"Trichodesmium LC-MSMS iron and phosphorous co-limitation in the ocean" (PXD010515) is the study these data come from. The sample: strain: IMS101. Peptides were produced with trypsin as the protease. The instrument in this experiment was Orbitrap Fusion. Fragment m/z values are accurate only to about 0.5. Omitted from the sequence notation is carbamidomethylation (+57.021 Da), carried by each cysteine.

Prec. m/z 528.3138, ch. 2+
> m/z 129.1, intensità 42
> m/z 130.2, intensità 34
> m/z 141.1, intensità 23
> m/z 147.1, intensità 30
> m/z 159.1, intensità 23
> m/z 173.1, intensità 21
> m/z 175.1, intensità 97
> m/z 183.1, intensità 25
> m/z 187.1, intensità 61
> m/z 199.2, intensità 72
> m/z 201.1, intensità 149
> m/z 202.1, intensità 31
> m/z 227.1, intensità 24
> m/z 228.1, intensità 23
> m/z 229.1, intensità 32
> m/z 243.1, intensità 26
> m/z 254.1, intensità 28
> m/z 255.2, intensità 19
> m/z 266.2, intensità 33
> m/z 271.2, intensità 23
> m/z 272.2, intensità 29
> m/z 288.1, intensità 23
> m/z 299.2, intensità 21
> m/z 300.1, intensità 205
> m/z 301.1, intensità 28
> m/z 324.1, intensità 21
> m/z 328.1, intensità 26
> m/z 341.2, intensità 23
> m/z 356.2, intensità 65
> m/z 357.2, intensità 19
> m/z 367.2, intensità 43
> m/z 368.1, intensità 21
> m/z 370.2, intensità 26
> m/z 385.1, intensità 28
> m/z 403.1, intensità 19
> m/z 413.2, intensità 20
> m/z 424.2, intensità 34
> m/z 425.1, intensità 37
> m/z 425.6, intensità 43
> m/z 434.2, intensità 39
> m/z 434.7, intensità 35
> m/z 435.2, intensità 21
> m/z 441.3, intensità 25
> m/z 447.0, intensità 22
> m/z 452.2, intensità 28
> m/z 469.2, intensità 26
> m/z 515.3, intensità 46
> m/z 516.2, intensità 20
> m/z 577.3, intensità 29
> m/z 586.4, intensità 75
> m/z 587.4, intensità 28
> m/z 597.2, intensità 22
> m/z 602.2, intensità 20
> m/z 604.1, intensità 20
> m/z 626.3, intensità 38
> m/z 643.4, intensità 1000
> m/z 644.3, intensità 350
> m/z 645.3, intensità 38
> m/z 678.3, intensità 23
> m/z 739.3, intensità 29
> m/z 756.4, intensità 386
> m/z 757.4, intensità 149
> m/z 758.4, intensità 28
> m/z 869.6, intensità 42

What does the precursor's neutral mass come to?
Applying (m/z − 1.00728) × 2 yields 1054.613 Da.

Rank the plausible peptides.
1) ADLIGANLIR - 99%

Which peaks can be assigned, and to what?
643.4 (y6); 756.4 (y7); 644.3 (y6 iso1); 300.1 (b3); 757.4 (y7 iso1); 175.1 (y1); 586.4 (y5); 187.1 (b2); 515.3 (y4); 869.6 (y8); 626.3 (y6-NH3); 272.2 (a3); 587.4 (y5 iso1); 452.2 (b5-H2O); 159.1 (a2); 271.2 (y2-NH3); 288.1 (y2); 413.2 (b4); 516.2 (y4 iso1)

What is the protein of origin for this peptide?
Pentapeptide repeat (Tery_3775, Q10Y52), residues 150 to 159.

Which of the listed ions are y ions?
y1, y2, y4, y5, y6, y7 and y8.